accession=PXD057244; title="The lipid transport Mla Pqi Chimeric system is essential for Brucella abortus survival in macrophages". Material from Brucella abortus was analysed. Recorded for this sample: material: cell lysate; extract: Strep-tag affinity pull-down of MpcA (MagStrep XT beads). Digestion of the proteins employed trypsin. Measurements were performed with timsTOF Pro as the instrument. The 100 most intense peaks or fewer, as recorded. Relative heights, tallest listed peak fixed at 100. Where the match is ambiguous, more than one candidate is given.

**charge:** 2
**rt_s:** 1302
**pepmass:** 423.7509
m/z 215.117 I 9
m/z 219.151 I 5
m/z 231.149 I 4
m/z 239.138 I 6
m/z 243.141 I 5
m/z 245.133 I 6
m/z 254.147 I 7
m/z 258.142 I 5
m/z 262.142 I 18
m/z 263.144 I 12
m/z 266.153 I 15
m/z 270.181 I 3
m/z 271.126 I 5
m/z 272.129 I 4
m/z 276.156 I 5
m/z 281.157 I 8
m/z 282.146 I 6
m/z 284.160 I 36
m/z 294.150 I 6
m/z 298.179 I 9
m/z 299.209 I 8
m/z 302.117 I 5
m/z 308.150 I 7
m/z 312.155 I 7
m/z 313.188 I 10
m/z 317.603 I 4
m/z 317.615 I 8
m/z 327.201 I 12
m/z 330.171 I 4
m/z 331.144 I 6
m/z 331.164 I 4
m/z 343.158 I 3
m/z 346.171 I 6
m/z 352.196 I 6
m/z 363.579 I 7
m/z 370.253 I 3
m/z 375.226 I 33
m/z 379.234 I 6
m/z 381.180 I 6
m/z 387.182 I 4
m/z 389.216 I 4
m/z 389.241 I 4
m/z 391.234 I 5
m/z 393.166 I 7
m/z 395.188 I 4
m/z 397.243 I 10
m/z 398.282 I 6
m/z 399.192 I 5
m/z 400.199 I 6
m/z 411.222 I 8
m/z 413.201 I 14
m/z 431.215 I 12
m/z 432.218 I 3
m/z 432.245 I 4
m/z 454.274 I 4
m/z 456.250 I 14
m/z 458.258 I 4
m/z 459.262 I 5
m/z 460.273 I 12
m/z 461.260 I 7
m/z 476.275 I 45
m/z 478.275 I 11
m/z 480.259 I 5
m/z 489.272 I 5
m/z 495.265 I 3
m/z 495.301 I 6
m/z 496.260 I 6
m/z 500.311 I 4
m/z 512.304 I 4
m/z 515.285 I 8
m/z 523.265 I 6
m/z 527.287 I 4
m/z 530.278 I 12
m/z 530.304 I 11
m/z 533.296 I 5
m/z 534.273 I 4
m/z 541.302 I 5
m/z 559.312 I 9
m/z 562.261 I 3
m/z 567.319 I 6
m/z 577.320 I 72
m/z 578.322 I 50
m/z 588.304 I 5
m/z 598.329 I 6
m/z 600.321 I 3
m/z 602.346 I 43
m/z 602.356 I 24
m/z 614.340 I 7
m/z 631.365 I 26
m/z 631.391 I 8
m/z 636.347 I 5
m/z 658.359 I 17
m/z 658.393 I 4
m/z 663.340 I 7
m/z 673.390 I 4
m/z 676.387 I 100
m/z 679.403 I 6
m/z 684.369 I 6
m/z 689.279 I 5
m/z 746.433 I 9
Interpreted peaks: 262.142 -> y2, 375.226 -> y3, 476.275 -> y4, 577.320 -> y5, 676.387 -> y6, 270.181 -> b3, 458.258 -> y4-H2O, 559.312 -> y5-H2O, 454.274 -> b5-H2O, 431.215 -> internal TTLD, 432.218 -> internal TTLD 13C, 578.322 -> y5 13C
Rank 1: GIVTTLDK
Confidence: confident, 99%
Formula: C37H67N9O13
Bonds covered: 5 of 7
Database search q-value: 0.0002
Species: Brucella abortus
Precursor neutral mass: 845.487 Da
Order not fixed by the main ion series: G1-I2, D7-K8